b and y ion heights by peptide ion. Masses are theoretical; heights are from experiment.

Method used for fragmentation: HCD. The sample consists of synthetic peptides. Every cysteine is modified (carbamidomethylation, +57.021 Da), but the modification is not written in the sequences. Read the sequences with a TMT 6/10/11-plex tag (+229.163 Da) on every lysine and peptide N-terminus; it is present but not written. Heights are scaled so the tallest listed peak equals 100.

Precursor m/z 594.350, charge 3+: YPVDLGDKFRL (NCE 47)
132.102	2	y1
288.203	5	y2
393.234	100	b1
396.768	16	y4^2
435.271	5	y3
454.282	2	y5^2
482.793	35	y6^2
490.286	7	b2
539.335	17	y7^2
589.355	10	b3
596.848	2	y8^2
646.382	2	y9^2
673.890	1	b8^2
694.909	10	y10^2
704.382	39	b4
747.424	2	b9^2
792.529	5	y4
817.466	2	b5
964.578	8	y6
989.514	4	b7
1077.662	4	y7
1192.689	4	y8
1291.757	3	y9
1388.810	2	y10

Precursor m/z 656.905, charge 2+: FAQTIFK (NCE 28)
376.276	65	y1
377.239	100	b1
448.276	72	b2
523.344	91	y2
576.334	67	b3
636.428	48	y3
677.382	52	b4
737.476	62	y4
790.466	53	b5
865.534	41	y5
936.572	66	y6
937.534	40	b6

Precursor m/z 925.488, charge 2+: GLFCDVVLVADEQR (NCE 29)
175.119	24	y1
287.192	15	b1
303.178	59	y2
400.276	34	b2
432.220	100	y3
547.247	9	y4
547.344	21	b3
618.284	24	y5
707.375	11	b4
717.353	14	y6
822.402	83	b5
830.437	23	y7
921.470	29	b6
929.505	22	y8
1020.539	40	b7
1028.573	73	y9
1133.623	37	b8
1143.600	13	y10
1232.691	38	b9
1303.631	26	y11
1418.755	60	b11
1450.699	32	y12
1547.798	30	b12
1563.784	4	y13
1675.856	15	b13

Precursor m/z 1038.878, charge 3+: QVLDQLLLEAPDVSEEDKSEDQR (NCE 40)
175.119	13	y1
303.178	100	y2
358.229	46	b1
418.204	6	y3
457.297	37	b2
496.272	14	y6^2
547.247	2	y4
553.786	2	y7^2
570.381	28	b3
618.307	2	y8^2
634.279	4	y5
685.408	63	b4
775.878	10	y11^2
813.467	85	b5
833.392	2	y12^2
881.918	9	y13^2
917.437	6	y14^2
926.551	60	b6
981.958	1	y15^2
991.537	19	y6
1039.635	34	b7
1095.042	1	y17^2
1106.564	5	y7
1152.719	10	b8
1235.607	4	y8
1281.762	8	b9
1352.799	3	b10
1364.649	3	y9
1451.681	8	y10
1550.750	7	y11
1665.776	2	y12
1762.829	15	y13
1833.866	4	y14
1962.909	3	y15

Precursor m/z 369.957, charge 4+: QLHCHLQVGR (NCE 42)
175.119	60	y1
232.140	27	y2
304.690	11	b3^2
331.209	30	y3
358.229	100	b1
384.705	3	b4^2
459.267	16	y4
471.313	60	b2
572.352	13	y5
608.372	30	b3
709.410	3	y6
768.402	7	b4

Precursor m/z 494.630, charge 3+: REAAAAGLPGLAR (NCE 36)
175.119	23	y1
193.639	3	b1^2
246.156	3	y2
257.161	41	y5^2
258.161	7	b2^2
293.679	4	b3^2
329.198	7	b4^2
342.214	1	y7^2
359.240	4	y3
364.716	14	b5^2
400.235	16	b6^2
416.262	26	y4
428.746	57	b7^2
485.288	33	b8^2
513.314	100	y5
515.314	3	b2
533.814	3	b9^2
562.325	26	b10^2
586.351	2	b3
618.867	5	b11^2
626.398	3	y6
654.385	3	b12^2
657.388	3	b4
683.420	15	y7
728.425	5	b5
754.457	9	y8
799.462	2	b6
825.494	4	y9
856.484	27	b7
896.531	2	y10
967.568	2	y11
969.568	7	b8
1123.642	1	b10

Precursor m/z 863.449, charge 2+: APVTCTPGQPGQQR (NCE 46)
175.119	49	y1
301.207	100	b1
303.178	11	y2
398.260	21	b2
431.236	4	y3
488.258	4	y4
497.328	23	b3
585.310	46	y5
598.376	15	b4
713.369	4	y6
758.407	13	b5
770.390	6	y7
859.455	7	b6
867.443	42	y8
968.491	5	y9
1013.529	2	b8
1128.521	7	y10
1229.569	6	y11
1328.638	3	y12
1425.690	9	y13